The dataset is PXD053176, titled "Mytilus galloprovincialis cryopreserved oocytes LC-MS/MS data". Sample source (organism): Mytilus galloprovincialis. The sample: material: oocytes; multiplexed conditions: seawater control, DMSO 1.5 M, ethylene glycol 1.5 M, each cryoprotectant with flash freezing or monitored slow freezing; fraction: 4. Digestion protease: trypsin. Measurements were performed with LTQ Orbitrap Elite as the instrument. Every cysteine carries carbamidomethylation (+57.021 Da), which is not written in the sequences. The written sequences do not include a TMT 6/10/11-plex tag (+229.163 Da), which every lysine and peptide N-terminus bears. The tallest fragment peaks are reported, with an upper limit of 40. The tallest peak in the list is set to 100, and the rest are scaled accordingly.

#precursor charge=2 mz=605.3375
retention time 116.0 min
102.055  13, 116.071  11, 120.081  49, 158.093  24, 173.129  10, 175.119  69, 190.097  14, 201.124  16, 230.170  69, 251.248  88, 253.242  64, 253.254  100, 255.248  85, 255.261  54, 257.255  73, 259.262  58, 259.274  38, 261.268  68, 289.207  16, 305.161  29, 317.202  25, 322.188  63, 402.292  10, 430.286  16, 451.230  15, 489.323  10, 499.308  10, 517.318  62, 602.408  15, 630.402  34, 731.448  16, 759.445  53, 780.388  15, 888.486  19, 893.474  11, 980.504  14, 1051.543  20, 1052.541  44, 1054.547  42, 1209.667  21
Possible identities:
#1 SLSLEEFR (confidence 99%)
Modified residues: only the fixed ones; Molecular formula: C51[13C]4H89N12[15N]O17; Precursor error: +0.0 ppm; Intensity explained: 45%; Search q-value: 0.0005; Order not fixed by the main ion series: none
Fragment annotation: 175.119 y1, 322.188 y2, 451.230 y3, 780.388 y6, 893.474 y7, 317.202 b1, 430.286 b2, 517.318 b3, 630.402 b4, 759.445 b5, 888.486 b6, 158.093 y1-NH3, 305.161 y2-NH3, 499.308 b3-H2O, 289.207 a1, 402.292 a2, 489.323 a3, 602.408 a4, 731.448 a5, 1209.667 precursor, 102.055 E immonium, 120.081 F immonium, 230.170 tag ion